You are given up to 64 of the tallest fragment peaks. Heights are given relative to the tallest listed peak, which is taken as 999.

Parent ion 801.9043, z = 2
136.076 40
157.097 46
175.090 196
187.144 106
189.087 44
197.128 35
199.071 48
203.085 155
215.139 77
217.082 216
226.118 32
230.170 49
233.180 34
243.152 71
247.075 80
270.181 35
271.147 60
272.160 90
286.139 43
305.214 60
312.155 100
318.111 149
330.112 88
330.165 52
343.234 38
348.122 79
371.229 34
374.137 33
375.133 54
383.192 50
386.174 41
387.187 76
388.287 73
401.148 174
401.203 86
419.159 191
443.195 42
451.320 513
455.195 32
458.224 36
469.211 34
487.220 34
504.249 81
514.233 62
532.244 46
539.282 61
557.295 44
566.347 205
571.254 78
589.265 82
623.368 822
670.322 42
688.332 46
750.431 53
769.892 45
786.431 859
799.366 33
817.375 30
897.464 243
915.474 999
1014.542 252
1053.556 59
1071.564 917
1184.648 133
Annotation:
| m/z | ion |
|---|---|
| 451.320 | y1 +K[TMTpro] |
| 566.347 | y2 +D |
| 623.368 | y3 +G |
| 786.431 | y4 +Y |
| 915.474 | y5 +E |
| 1014.542 | y6 +V |
| 1071.564 | y7 +G |
| 1184.648 | y8 +L |
| 203.085 | b2 +AM |
| 318.111 | b3 +D |
| 419.159 | b4 +T |
| 532.244 | b5 +L |
| 589.265 | b6 +G |
| 688.332 | b7 +V |
| 817.375 | b8 +E |
| 897.464 | y5-H2O |
| 1053.556 | y7-H2O |
| 401.148 | b4-H2O |
| 514.233 | b5-H2O |
| 571.254 | b6-H2O |
| 670.322 | b7-H2O |
| 799.366 | b8-H2O |
| 175.090 | a2 |
| 504.249 | a5 |
| 157.097 | internal-GV |
| 187.144 | internal-TL-CO |
| 189.087 | internal-DT-CO |
| 197.128 | internal-TL-H2O |
| 199.071 | internal-DT-H2O |
| 215.139 | internal-TL |
| 217.082 | internal-DT |
| 247.075 | internal-MD |
| 270.181 | internal-LGV |
| 272.160 | internal-TLG |
| 286.139 | internal-GVE |
| 312.155 | internal-DTL-H2O |
| 330.112 | internal-MDT-H2O |
| 330.165 | internal-DTL |
| 348.122 | internal-MDT |
| 371.229 | internal-TLGV |
| 387.187 | internal-DTLG |
| 136.076 | immonium Y |
| 305.214 | cleaved tag |
Likeliest peptide: AMDTLGVEYGDK[TMTpro]
Estimated confidence: confident, 99%
Mods: a TMTpro tag on K12
Elemental formula: C63[13C]7H112N14[15N]2O24S
Calculated mass: 1601.7932 Da
Precursor mass error: +0.6 ppm
Intensity explained: 88%
Cleavages seen: 10 of 11
Protein match: Guanine nucleotide-binding protein G(o) subunit alpha (Gnao1, P18872)
Position in protein: 87-98
Precursor neutral mass: 1601.794 Da
Residues whose order the peaks leave open: A1-M2

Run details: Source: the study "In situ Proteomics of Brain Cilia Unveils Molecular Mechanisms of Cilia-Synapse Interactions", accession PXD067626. This sample is of Mus musculus origin. Conditions of this sample: extract: streptavidin-enriched biotinylated proteins; fraction: fraction 2. Protease used: trypsin. Fragmentation by HCD.